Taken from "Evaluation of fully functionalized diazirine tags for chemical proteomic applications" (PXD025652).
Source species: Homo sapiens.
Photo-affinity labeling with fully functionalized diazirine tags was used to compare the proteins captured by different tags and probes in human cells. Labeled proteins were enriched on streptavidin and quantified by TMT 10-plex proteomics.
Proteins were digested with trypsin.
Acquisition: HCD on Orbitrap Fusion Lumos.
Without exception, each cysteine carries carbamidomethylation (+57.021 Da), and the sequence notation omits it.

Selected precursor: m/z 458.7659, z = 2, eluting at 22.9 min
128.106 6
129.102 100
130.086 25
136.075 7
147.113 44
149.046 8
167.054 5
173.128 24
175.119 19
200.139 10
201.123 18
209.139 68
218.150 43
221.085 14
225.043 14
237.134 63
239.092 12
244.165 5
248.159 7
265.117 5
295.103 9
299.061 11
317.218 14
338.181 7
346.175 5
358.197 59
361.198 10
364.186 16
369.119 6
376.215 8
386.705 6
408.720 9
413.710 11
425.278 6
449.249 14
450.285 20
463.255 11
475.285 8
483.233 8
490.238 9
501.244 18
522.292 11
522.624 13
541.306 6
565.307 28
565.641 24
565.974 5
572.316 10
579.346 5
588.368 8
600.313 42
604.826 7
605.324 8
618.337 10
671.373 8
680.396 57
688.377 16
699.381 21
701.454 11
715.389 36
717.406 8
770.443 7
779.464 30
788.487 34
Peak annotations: 147.113 -> y1+ | 218.150 -> y2+ | 317.218 -> y3+ | 579.346 -> y5+ | 680.396 -> y6+ | 779.464 -> y7+ | 237.134 -> b2+ | 338.181 -> b3+ | 501.244 -> b4+ | 600.313 -> b5+ | 699.381 -> b6+ | 129.102 -> y1-H2O+ | 130.086 -> y1-NH3+ | 200.139 -> y2-H2O+ | 201.123 -> y2-NH3+ | 483.233 -> b4-H2O+ | 209.139 -> a2+ | 572.316 -> a5+ | 265.117 -> internal TY | 346.175 -> internal VTY-H2O | 364.186 -> internal VTY | 463.255 -> internal VTYV | 136.075 -> imm. Y
Leading candidate: HVTYVVAK, 0.99
Mods: none
Theoretical neutral mass: 915.5178 Da
Mass error: -0.6 ppm
Share of listed intensity explained: 54%
Cleavages seen: 7 of 7
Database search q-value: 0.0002
Taxon: Homo sapiens
Observed mass: 915.517 Da
Stretches of unproven order: none
Probably co-isolated: KSLLVQTK, charge 2, m/z 458.79; its peaks: 248.159 -> y2+ | 376.215 -> y3+ | 475.285 -> y4+ | 588.368 -> y5+ | 701.454 -> y6+ | 788.487 -> y7+